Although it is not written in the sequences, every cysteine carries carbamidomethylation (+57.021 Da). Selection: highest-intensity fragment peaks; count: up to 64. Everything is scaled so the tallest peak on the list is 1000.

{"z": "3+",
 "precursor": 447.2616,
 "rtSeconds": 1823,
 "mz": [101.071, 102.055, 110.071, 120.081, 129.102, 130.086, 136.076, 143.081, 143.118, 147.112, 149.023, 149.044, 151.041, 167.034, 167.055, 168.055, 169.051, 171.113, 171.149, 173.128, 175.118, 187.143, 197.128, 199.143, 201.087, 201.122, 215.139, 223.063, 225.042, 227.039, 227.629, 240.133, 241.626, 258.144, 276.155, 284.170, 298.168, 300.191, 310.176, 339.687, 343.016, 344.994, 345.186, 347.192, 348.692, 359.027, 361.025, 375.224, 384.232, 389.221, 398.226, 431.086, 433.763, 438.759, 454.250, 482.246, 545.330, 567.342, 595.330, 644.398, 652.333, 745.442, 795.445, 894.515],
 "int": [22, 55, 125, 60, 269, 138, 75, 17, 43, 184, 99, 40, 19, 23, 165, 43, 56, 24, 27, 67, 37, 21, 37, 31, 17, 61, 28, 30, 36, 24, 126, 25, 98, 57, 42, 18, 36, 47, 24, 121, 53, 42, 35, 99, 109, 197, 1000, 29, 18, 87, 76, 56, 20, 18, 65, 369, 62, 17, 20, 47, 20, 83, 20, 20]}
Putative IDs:
  RTSHITVVVAEK | 99%
Chemical formula: C58H102N18O18
Error: +0.8 ppm
Bonds covered: 9 of 11
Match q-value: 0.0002
Residues whose order the peaks leave open: R1-S3
Peaks accounted for: [(102.055, "imm. E"), (110.071, "imm. H"), (129.102, "y1-H2O"), (130.086, "y1-NH3"), (147.112, "y1"), (241.626, "b4(2+)"), (258.144, "y2-H2O"), (276.155, "y2"), (298.168, "b5(2+)"), (300.191, "int. TVV"), (339.687, "b6-H2O(2+)"), (345.186, "b3"), (347.192, "y3"), (348.692, "b6(2+)"), (389.221, "b7-H2O(2+)"), (398.226, "b7(2+)"), (438.759, "b8-H2O(2+)"), (454.250, "a4"), (482.246, "b4"), (545.330, "y5"), (595.330, "b5"), (644.398, "y6"), (745.442, "y7"), (795.445, "b7"), (894.515, "b8")]

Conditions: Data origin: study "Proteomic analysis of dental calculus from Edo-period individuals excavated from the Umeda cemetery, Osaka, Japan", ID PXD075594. Calculus (<10 mg) decalcified with EDTA (Tryps-IN protocol); EDTA supernatant and washed pellet fractions digested with trypsin and Lys-C, C18 StageTip cleanup; LC-MS/MS on Orbitrap Q Exactive Plus. Sample conditions: organism: Homo sapiens; material: dental calculus (archaeological). Protein digestion was performed with trypsin. Acquired on Q Exactive Plus with HCD.